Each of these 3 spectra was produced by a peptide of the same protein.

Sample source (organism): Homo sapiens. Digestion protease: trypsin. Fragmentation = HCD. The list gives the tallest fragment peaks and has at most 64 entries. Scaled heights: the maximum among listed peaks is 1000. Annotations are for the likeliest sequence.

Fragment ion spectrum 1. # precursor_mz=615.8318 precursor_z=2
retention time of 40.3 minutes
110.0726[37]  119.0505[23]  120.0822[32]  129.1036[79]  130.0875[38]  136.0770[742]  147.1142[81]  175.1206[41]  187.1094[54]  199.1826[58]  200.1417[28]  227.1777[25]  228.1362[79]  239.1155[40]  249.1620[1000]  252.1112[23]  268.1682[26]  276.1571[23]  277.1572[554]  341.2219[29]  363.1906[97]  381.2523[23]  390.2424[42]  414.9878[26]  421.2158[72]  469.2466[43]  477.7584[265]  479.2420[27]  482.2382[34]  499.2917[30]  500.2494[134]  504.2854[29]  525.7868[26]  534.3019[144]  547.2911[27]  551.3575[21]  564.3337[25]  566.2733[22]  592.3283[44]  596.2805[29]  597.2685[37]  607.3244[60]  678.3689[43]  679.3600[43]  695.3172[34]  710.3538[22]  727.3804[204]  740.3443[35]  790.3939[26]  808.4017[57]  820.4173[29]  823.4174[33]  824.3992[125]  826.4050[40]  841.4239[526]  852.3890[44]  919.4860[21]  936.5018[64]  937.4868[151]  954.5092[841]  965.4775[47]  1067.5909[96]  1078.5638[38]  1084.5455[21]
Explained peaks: 147.1142 y1, 276.1571 y2, 363.1906 y3, 500.2494 y4, 727.3804 y6, 841.4239 y7, 421.2158 y7^2+, 954.5092 y8, 477.7584 y8^2+, 1067.5909 y9, 534.3019 y9^2+, 277.1572 b2, 390.2424 b3, 504.2854 b4, 1084.5455 b9, 129.1036 y1-H2O, 130.0875 y1-NH3, 482.2382 y4-H2O, 596.2805 y5-H2O, 597.2685 y5-NH3, 710.3538 y6-NH3, 823.4174 y7-H2O, 824.3992 y7-NH3, 936.5018 y8-H2O, 525.7868 y9-NH3^2+, 249.1620 a2, 607.3244 precursor-NH3^2+, 199.1826 int. LL-CO, 200.1417 int. LN-CO, 227.1777 int. LL, 228.1362 int. LN, 252.1112 int. NH, 341.2219 int. LLN, 479.2420 int. NLNH, 110.0726 H immonium, 136.0770 Y immonium
Candidate: YLLNLNHSEK
Posterior probability: 99%
Other candidates: none

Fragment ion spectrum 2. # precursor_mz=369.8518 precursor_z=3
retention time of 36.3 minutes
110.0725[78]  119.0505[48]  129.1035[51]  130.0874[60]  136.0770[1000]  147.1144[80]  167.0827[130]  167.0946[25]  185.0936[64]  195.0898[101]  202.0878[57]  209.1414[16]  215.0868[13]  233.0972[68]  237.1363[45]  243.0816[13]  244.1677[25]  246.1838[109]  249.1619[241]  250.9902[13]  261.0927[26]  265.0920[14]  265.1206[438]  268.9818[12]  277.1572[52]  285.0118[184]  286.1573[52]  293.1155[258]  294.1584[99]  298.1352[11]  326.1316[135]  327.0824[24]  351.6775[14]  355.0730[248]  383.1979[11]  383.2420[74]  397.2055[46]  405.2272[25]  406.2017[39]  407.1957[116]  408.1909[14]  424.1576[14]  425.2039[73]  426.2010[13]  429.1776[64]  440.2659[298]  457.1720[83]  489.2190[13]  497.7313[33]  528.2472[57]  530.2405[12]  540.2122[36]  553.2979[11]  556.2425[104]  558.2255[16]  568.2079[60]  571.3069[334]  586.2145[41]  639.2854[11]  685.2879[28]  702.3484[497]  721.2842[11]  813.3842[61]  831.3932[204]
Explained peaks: 147.1144 y1, 246.1838 y2, 383.2420 y3, 440.2659 y4, 571.3069 y5, 286.1573 y5^2+, 702.3484 y6, 351.6775 y6^2+, 831.3932 y7, 497.7313 y8^2+, 277.1572 b2, 406.2017 b3, 129.1035 y1-H2O, 130.0874 y1-NH3, 813.3842 y7-H2O, 407.1957 y7-H2O^2+, 489.2190 y8-NH3^2+, 249.1619 a2, 167.0946 int. GH-CO, 195.0898 int. GH, 209.1414 int. HV-CO, 233.0972 int. EM-CO, 237.1363 int. HV, 243.0816 int. EM-H2O, 261.0927 int. EM, 265.1206 int. YE-CO, 293.1155 int. YE, 294.1584 int. GHV, 326.1316 int. MGH, 424.1576 int. YEM, 425.2039 int. MGHV, 457.1720 int. MMGH, 110.0725 H immonium, 136.0770 Y immonium
Candidate: IYEMMGHVK
Posterior probability: 99%
Other candidates: none

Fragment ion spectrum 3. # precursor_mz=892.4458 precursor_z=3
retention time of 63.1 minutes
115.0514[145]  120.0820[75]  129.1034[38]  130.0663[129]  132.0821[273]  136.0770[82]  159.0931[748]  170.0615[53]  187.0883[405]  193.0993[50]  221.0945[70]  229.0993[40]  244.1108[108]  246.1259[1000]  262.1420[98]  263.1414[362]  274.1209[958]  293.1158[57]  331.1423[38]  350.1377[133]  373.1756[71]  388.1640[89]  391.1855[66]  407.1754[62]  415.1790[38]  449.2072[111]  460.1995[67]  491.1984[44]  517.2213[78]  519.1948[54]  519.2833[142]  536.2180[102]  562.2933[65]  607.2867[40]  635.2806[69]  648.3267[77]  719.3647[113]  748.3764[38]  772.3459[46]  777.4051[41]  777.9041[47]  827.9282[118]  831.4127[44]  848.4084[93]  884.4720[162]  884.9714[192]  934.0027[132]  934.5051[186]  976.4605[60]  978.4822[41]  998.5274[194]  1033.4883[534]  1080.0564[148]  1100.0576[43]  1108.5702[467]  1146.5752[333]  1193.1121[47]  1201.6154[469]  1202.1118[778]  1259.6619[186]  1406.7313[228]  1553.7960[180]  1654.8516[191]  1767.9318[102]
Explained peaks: 262.1420 y2, 391.1855 y3, 519.2833 y4, 648.3267 y5, 719.3647 y6, 848.4084 y7, 976.4605 y8, 1033.4883 y9, 1146.5752 y10, 1259.6619 y11, 1406.7313 y12, 1553.7960 y13, 777.4051 y13^2+, 1654.8516 y14, 827.9282 y14^2+, 1767.9318 y15, 884.4720 y15^2+, 934.0027 y16^2+, 998.5274 y17^2+, 1080.0564 y18^2+, 1108.5702 y19^2+, 1201.6154 y20^2+, 274.1209 b2, 460.1995 b3, 517.2213 b4, 129.1034 y1-H2O, 373.1756 y3-H2O, 187.0883 y3-H2O^2+, 1100.0576 y19-NH3^2+, 246.1259 a2, 193.0993 int. GY-CO, 221.0945 int. GY, 244.1108 int. WG, 293.1158 int. YE, 350.1377 int. GYE, 407.1754 int. WGY, 449.2072 int. GYEV, 536.2180 int. WGYE, 120.0820 F immonium, 136.0770 Y immonium, 159.0931 W immonium, 777.9041 y13^2+ M+1, 884.9714 y15^2+ M+1, 934.5051 y16^2+ M+1, 1202.1118 y20^2+ M+1
Candidate: SWWGYEVLTFFLLGQEAEKEDK
Posterior probability: 99%
Other candidates: none

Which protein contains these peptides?
UDP-GalNAc:beta-1,3-N-acetylgalactosaminyltransferase 1 (B3GALNT1, O75752).

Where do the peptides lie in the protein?
SWWGYEVLTFFLLGQEAEKEDK (106-127), YLLNLNHSEK (193-202), IYEMMGHVK (253-261).

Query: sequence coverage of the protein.
12% of the sequence (41 out of 331 residues).